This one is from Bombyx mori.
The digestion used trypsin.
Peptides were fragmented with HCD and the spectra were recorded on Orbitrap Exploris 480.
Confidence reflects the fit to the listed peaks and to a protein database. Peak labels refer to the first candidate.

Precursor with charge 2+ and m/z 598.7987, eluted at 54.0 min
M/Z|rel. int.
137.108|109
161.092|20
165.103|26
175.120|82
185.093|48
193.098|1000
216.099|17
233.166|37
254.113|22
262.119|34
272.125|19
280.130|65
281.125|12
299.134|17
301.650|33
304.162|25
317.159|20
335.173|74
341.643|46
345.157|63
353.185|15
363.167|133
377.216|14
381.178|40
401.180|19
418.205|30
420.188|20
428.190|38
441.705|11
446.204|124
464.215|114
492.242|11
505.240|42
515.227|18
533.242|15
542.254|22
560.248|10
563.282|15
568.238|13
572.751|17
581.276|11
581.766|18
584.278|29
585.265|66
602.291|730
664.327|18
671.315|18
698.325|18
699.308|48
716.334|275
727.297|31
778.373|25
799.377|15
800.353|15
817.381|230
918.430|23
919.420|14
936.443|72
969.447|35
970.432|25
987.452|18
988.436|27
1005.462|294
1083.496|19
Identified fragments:
m/z 175.120: y1+
m/z 233.166: a2+
m/z 377.216: y3+
m/z 381.178: y7-NH3++
m/z 492.242: y4+
m/z 542.254: y10++
m/z 563.282: y5+
m/z 664.327: y6+
m/z 778.373: y7+
m/z 918.430: y9-H2O+
m/z 919.420: y9-NH3+
m/z 936.443: y9+
m/z 1005.462: b10-NH3+
Leading candidate: IFGTNTADTTR [99%]
Modifications: none; Monoisotopic mass: 1195.5833 Da; Precursor error: -0.4 ppm; Neutral mass: 1195.583 Da; Order not fixed by the main ion series: G3-T4